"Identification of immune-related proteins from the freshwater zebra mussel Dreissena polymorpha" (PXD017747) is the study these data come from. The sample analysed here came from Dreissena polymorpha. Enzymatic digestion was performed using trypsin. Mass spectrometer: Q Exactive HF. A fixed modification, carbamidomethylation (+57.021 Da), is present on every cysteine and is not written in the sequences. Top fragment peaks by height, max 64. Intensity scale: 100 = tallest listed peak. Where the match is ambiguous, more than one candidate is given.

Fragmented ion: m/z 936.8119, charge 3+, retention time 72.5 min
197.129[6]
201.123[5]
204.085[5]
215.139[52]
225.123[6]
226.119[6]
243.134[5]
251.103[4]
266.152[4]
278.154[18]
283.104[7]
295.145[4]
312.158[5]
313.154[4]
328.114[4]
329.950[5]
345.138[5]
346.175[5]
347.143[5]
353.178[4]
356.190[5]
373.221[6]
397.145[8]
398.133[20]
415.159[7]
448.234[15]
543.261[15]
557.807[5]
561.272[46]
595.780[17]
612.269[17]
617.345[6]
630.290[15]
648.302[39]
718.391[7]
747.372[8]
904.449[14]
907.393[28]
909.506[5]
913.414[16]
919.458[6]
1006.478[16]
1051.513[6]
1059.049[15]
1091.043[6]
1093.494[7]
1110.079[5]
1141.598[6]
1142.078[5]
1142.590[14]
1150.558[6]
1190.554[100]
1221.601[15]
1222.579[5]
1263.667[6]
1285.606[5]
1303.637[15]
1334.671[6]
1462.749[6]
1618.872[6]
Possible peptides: {"EISQEKKDAIYSILPSVCVSPADMK": 0.90}
PTMs: only the fixed ones; Formula: C122H202N30O41S2; Calculated mass: 2807.4085 Da; Precursor mass error: +1.9 ppm; Share of listed intensity explained: 60%; Protein: Uncharacterized protein (DPMN_145644, A0A9D4J1D9); Protein positions: 398-422
Assigned peaks: {"int(IS)": 201.123, "a2": 215.139, "b2-H2O": 225.123, "b2": 243.134, "int(YS)": 251.103, "y2": 278.154, "b3-H2O": 312.158, "int(SQE)": 345.138, "y5-H2O": 543.261, "y5": 561.272, "y11++": 595.780, "y6-H2O": 630.290, "y6": 648.302, "y7": 747.372, "y8": 907.393, "y9": 1006.478, "y10": 1093.494, "b10": 1142.590, "y11": 1190.554, "y12-H2O": 1285.606, "y12": 1303.637, "b14": 1618.872}
Probable second peptide in the scan: QGNDITPQSVKDKLSM[+15.9949]FGETPFPTR (3+), giving y3 373.221, b4 415.159, y6 718.391, y8 904.449